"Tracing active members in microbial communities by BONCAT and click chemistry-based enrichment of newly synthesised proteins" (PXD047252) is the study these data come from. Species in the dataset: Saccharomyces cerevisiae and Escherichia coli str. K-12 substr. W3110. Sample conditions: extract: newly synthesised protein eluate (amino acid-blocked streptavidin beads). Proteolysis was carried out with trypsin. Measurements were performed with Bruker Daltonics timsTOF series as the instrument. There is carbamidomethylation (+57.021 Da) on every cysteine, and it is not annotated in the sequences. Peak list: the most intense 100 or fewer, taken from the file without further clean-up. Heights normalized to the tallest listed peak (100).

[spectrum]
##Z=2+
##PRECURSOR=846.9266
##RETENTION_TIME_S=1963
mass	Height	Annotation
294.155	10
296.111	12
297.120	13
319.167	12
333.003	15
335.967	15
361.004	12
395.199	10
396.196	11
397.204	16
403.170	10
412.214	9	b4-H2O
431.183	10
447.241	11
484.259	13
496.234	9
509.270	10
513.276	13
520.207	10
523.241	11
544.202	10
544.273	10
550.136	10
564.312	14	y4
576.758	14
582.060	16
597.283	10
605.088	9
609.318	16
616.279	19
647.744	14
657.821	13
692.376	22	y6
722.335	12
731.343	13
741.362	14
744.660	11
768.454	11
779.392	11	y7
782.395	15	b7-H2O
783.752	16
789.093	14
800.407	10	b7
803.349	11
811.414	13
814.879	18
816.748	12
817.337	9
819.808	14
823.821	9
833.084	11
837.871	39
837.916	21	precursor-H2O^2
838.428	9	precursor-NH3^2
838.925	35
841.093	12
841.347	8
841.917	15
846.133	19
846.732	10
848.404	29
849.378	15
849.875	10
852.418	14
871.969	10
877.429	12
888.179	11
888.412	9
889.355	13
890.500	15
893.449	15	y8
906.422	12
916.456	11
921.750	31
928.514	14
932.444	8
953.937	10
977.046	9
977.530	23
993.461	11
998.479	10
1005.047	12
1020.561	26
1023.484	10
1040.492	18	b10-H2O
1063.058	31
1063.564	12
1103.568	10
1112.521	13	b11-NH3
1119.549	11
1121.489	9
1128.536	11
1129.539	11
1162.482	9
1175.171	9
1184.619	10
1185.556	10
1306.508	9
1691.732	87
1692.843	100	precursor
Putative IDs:
  QTLSQLENSGAFIER: 60%
Neutral mass: 1691.839 Da